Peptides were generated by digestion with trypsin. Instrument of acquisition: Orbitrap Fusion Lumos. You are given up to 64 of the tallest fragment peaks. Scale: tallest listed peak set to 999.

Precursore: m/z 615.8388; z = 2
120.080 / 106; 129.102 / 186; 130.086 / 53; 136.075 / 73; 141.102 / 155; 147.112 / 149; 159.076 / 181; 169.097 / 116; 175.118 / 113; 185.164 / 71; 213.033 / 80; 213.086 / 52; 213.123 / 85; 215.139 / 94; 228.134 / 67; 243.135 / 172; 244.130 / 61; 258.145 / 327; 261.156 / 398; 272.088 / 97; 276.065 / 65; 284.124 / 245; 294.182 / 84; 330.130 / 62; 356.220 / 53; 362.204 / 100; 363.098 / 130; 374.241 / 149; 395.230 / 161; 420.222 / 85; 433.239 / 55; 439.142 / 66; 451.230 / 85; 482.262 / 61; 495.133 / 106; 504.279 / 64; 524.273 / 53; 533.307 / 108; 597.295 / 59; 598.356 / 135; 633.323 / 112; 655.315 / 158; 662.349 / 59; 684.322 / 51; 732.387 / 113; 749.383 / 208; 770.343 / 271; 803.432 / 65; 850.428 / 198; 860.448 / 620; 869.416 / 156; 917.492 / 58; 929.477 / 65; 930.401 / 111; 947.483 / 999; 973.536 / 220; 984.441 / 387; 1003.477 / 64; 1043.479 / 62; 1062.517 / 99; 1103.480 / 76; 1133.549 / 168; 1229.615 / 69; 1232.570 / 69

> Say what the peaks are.
y1 147.112, y2 261.156, y3 362.204, y4 433.239, y5 504.279, y6 633.323, y7 732.387, y8 803.432, y9 860.448, y10 973.536, b2 159.076, b3 258.145, b7 598.356, y1-H2O 129.102, y1-NH3 130.086, y2-NH3 244.130, internal-GAV 228.134

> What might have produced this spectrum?
1. SAVIGAVEAATNK (very high)
Looks chimeric with: SC(cam)DVDMETFK, charge 2, m/z 616.25; its peaks: y2 294.182, b3 363.098, y3 395.230, y4 524.273, y5 655.315, y6 770.343, y8 984.441